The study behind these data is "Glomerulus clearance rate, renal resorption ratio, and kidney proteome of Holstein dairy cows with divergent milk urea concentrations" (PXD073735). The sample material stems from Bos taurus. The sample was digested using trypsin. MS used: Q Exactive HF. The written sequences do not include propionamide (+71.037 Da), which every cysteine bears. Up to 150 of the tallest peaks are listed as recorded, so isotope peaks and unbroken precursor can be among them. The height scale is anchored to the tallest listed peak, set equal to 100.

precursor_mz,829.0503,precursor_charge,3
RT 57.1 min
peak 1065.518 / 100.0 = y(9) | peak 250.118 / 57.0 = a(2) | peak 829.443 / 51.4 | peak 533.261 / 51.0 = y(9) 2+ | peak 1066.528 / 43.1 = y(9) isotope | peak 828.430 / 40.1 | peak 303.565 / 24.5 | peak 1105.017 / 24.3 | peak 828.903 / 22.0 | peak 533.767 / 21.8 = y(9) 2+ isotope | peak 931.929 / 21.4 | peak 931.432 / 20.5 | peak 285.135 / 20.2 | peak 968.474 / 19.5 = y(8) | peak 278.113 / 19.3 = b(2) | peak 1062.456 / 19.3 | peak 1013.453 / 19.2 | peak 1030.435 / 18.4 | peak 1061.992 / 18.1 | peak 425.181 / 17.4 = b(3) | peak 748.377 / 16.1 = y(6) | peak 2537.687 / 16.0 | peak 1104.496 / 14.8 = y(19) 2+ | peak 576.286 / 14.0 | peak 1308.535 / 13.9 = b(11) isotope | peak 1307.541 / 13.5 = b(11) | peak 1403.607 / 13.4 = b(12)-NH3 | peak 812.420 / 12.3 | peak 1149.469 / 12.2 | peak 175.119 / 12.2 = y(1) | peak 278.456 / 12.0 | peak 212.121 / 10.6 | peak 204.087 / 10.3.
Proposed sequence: NYFGPVHSM(ox)EELPGYEETLTR
ID confidence: fairly confident, 90%
Formula: C110H161N27O37S
Share of listed intensity explained: 52%
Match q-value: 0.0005
Neutral mass: 2484.129 Da